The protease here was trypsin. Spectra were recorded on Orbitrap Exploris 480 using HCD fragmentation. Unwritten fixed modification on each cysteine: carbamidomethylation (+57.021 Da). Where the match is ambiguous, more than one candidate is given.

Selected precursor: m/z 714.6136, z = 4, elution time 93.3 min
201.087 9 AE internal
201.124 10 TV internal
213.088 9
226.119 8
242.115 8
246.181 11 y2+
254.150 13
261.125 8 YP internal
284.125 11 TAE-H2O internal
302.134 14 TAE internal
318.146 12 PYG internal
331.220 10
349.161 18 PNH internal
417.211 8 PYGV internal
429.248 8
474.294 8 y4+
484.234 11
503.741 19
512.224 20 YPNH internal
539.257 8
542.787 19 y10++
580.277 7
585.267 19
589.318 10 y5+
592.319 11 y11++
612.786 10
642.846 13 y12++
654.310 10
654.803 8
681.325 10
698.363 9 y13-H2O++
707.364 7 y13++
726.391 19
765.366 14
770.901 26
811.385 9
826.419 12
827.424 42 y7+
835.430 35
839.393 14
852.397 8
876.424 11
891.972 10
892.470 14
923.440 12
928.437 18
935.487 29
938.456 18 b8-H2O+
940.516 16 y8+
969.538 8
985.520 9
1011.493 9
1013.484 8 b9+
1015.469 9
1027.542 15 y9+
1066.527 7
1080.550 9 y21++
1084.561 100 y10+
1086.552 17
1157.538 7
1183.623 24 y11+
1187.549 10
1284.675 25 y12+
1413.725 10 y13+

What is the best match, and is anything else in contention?
AIYPNHPYGVSATAETVGSITHDDLVK
Match confidence: 99%
Close rivals: -